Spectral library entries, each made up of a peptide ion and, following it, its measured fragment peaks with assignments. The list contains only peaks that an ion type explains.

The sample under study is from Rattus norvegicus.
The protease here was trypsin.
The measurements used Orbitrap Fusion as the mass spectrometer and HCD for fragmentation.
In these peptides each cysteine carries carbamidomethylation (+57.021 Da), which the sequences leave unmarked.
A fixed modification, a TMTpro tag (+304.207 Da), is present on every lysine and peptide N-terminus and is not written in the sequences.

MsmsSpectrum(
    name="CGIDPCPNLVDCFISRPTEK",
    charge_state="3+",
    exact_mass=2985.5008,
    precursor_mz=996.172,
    mz=np.array([120.081, 305.214, 325.186, 424.255, 437.249, 451.319, 465.244, 469.186, 522.266, 539.282, 580.361, 582.269, 607.355, 635.349, 721.392, 750.376, 778.462, 934.560, 979.465, 990.527, 1004.572, 1007.459, 1021.595, 1070.542, 1110.561, 1119.070, 1119.572, 1134.675, 1441.776, 1545.736, 1556.803, 1655.873, 1980.050]),
    abundance=np.array([4, 40, 9, 3, 7, 36, 22, 5, 21, 3, 5, 6, 15, 21, 24, 100, 21, 3, 5, 14, 3, 14, 5, 3, 4, 22, 36, 3, 8, 3, 5, 3, 4]),
    ann=["imm(F)", "tag ion", "internal PNL", "internal PNLV", "a1", "y1", "b1", "internal PCPN", "b2", "internal PNLVD", "y2", "internal PCPNL", "a3", "b3", "y9++", "b4", "y4", "y5", "a6", "y14++", "y6-NH3", "b6", "y6", "y15++", "y16-NH3++", "y16++", "y16++ iso1", "y7", "y9", "b11", "y10", "y11", "y14"]
)
Est. probability: 99%